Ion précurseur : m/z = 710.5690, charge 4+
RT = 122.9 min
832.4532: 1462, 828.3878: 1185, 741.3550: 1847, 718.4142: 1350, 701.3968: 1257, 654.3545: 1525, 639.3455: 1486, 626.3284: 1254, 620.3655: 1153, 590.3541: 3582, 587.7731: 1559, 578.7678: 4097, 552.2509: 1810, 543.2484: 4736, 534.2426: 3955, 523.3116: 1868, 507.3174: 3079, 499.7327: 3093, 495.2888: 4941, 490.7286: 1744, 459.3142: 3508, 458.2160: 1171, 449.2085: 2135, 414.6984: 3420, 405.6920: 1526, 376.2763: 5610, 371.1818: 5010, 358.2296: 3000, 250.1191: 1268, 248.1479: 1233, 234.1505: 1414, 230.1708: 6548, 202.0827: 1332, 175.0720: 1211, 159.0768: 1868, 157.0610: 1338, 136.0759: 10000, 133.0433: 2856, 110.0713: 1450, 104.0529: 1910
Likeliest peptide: (+229.16)-QHMDSSTSAASSSNYC(+57.02)NQM(+15.99)MK(+229.16)
Certainty: possible, 50%
Competing matches: (+229.16)-QHMDSSTSAASSSNYC(+57.02)NQMM(+15.99)K(+229.16), possible, 45%
Positional isomers that this scan does not fully resolve.
From protein: Ribonuclease pancreatic (RNASE1, P61823) | Residues: 37-57 | Species: Bos taurus
Interpreted peaks (top candidate):
ion	m/z
imm M	104.0529
imm H	110.0713
imm C(cam)	133.0433
imm Y	136.0759
int. SS-H2O	157.0610
int. SA	159.0768
int. SS	175.0720
int. SN	202.0827
tag ion	230.1708
b2++	248.1479
b1+	358.2296
b4++	371.1818
y1+	376.2763
b5-H2O++	405.6920
b5++	414.6984
b6-H2O++	449.2085
b6++	458.2160
b2+	495.2888
b7-H2O++	499.7327
y2+	507.3174
b8-H2O++	543.2484
b8++	552.2509
b9-H2O++	578.7678
b9++	587.7731
y3-CH4SO+	590.3541
b3+	626.3284
y3+	654.3545
y4-CH4SO+	718.4142
b4+	741.3550
b5+	828.3878
y5-CH4SO+	832.4532

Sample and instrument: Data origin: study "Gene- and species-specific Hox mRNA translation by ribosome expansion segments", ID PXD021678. The sample originates from Mus musculus. The sample: strain: C3H/10T1/2; material: cell lysate; extract: 4xS1m aptamer RNA pulldown, RNase A eluate. Digestion: trypsin. Recorded with HCD fragmentation (instrument: LTQ Orbitrap Elite).